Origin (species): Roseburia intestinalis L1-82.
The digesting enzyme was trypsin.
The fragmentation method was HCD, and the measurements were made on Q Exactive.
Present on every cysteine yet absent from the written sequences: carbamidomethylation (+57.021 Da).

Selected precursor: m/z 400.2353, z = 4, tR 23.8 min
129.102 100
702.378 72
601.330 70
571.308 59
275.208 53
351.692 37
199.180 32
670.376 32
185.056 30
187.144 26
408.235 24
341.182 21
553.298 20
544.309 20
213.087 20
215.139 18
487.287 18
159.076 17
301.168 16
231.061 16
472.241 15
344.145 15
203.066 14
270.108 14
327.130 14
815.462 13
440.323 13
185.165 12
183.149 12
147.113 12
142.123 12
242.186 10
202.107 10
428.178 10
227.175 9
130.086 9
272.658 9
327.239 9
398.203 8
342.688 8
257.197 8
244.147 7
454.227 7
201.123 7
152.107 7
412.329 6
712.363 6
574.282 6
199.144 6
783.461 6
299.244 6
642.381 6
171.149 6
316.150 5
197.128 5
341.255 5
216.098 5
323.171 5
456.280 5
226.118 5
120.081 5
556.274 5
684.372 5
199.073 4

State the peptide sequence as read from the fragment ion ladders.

The precursor m/z of 400.2353 at charge 4+ translates to a neutral mass of 1596.912 Da.

y fragments, read from the C-terminus, starting with one water and one proton (19.018):
y1 147.113: +128.095 = K
y2 275.208: +128.095 = K
y4 487.287: +212.079 = a gap (could be D + P, in either order)
y5 544.309: +57.022 = G
y6 601.330: +57.021 = G
y7 702.378: +101.048 = T
y8 815.462: +113.084 = L/I
Last y -> MH+ (whole peptide): 782.46 = a stretch of undetermined residues

The b series goes from the N-terminus, and its starting value is a proton (1.007):
b2 231.061: +230.054 = maybe D + D
b3 344.145: +113.084 = L/I
b4 472.241: +128.096 = K
b5 571.308: +99.067 = V
b6 670.376: +99.068 = V
b7 783.461: +113.085 = L/I

The steps fix (230.054 Da)LKVVLLTGG(212.079 Da)KK, where a mass stands for residues that they leave open. Each L may be isoleucine.

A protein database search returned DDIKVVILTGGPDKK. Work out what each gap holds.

230.054: DD, 230.054 by calculation
212.079: PD, 212.080 by calculation
Whole peptide: calculated 1596.909 Da, measured 1596.912.

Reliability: very strong, 99%
Peak annotations:
147.113 y1 +K
275.208 y2 +K
487.287 y4 +PD
244.147 y4^2+
544.309 y5 +G
272.658 y5^2+
601.330 y6 +G
301.168 y6^2+
702.378 y7 +T
351.692 y7^2+
815.462 y8 +L
408.235 y8^2+
231.061 b2 +DD
344.145 b3 +I
472.241 b4 +K
571.308 b5 +V
670.376 b6 +V
783.461 b7 +I
129.102 y1-H2O
130.086 y1-NH3
257.197 y2-H2O
684.372 y7-H2O
342.688 y7-H2O^2+
454.227 b4-H2O
553.298 b5-H2O
203.066 a2
316.150 a3
642.381 a6
159.076 internal-TG
171.149 internal-VV-CO
187.144 internal-LT-CO
197.128 internal-LT-H2O
199.144 internal-VV
199.180 internal-IL-CO
213.087 internal-PD
215.139 internal-LT
216.098 internal-TGG
227.175 internal-IL
242.186 internal-IK
270.108 internal-GPD
327.130 internal-GGPD
327.239 internal-KVV
341.182 internal-PDK
341.255 internal-IKV
398.203 internal-GPDK
440.323 internal-IKVV
456.280 internal-DIKV